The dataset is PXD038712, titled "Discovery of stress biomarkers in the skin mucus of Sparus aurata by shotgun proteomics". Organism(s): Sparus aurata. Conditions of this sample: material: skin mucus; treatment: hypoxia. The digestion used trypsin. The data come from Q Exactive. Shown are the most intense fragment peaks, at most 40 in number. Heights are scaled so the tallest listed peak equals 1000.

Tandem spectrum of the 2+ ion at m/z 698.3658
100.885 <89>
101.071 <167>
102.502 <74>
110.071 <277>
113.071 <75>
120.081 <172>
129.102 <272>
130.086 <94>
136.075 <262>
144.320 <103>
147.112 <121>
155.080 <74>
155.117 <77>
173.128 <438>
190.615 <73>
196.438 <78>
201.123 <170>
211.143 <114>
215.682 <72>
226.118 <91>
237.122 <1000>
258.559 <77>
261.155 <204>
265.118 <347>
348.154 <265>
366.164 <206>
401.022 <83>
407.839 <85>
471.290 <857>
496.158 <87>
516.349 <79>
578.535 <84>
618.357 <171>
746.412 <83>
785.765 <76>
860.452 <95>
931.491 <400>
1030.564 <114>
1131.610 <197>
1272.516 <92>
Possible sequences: {"TYTVANQFPLNK": "99%"}
Formula: C64H98N16O19
Monoisotopic mass: 1394.7194 Da
Matched intensity: 77%
Backbone bonds with an ion: 9 of 11
Observed mass: 1394.717 Da
Stretches of unproven order: T1-Y2, P9-L10
Matched peaks:
mz,ion
101.07,imm Q
120.08,imm F
129.10,y_1-18
130.09,y_1-17
136.08,imm Y
147.11,y_1
173.13,int TV-28
201.12,int TV
211.14,int PL
237.12,a_2
261.16,y_2
265.12,b_2
348.15,b_3-18
366.16,b_3
471.29,y_4
618.36,y_5
746.41,y_6
860.45,y_7
931.49,y_8
1030.56,y_9
1131.61,y_10